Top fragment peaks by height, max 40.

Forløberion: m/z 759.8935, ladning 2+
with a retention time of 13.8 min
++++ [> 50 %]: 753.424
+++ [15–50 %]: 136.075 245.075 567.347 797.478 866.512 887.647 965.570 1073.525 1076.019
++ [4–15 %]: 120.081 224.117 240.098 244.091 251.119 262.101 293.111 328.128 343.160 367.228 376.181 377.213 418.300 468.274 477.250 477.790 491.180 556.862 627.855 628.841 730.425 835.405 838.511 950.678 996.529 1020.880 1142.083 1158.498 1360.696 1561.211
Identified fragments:
y2 +QD	262.101
b1 +(tmtpro)-Y	468.274
b2 +V	567.347
b3 +W	753.424
b4 +L	866.512
b5 +V	965.570
y2-H2O	244.091
y2-NH3	245.075
a4	838.511
internal YE	293.111
Y immonium	136.075
First choice: (tmtpro)-YVWLVYEQD, probability 99%
Modified residues: a TMTpro tag on the N-terminus
Elemental formula: C67[13C]7H104N12[15N]2O20
Theoretical neutral mass: 1517.7727 Da
Precursor error: -0.2 ppm
Matched intensity: 49%
Bond coverage: 6 of 8
Protein match: Phosphatidylethanolamine-binding protein 1 (PEBP1, P30086)
Termini: one end was not made by the enzyme
Order not fixed by the main ion series: Y6-E7, Q8-D9

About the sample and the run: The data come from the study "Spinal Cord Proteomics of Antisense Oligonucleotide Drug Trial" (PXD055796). The sample derives from Homo sapiens. Recorded for this sample: run type: fraction series; material: spinal cord tissue; extract: high-pH reversed-phase peptide fraction; fraction: 87. Digestion was done with trypsin. MS instrument: Orbitrap Astral | fragmentation: HCD.